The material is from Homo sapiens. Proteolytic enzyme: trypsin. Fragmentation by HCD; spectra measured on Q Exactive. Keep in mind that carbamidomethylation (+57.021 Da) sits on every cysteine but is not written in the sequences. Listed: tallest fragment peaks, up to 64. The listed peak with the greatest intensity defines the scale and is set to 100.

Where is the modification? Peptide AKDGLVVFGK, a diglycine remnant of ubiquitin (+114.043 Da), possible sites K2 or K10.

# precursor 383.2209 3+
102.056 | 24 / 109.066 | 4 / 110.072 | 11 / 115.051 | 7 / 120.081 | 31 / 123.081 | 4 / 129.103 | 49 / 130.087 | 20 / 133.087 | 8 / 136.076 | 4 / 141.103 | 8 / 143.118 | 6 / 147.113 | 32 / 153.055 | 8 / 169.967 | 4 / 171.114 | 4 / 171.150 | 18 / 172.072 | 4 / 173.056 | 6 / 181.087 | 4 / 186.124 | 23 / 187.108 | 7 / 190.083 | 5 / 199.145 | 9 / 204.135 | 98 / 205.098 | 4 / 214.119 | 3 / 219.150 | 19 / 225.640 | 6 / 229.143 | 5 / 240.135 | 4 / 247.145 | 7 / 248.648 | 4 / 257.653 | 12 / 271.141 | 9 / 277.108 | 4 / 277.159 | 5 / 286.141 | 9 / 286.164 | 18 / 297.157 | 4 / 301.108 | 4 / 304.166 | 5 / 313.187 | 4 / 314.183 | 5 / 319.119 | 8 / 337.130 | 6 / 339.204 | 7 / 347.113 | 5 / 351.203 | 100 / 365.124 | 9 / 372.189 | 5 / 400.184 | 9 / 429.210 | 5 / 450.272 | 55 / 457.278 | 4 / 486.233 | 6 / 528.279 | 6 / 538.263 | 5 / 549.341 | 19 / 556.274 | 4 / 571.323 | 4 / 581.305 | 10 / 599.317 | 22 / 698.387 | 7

A modification at K2 accounts for y2 at 204.135, y3 at 351.203 and y4 at 450.272, whereas one at K10 does not. Result: site K2, AK[GG]DGLVVFGK.

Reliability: 0.99
Peak labels: 147.11 (y1), 204.14 (y2), 351.20 (y3), 450.27 (y4), 225.64 (y4++), 549.34 (y5), 314.18 (b2), 429.21 (b3), 486.23 (b4), 599.32 (b5), 698.39 (b6), 129.10 (y1-H2O), 130.09 (y1-NH3), 186.12 (y2-H2O), 187.11 (y2-NH3), 297.16 (b2-NH3), 581.31 (b5-H2O), 571.32 (a5), 143.12 (int GL-CO), 171.11 (int GL), 171.15 (int VV-CO), 173.06 (int DG), 199.15 (int VV), 205.10 (int FG), 219.15 (int VF-CO), 247.15 (int VF), 286.14 (int DGL), 304.17 (int VFG), 528.28 (int K[GG]DGL), 120.08 (immonium F)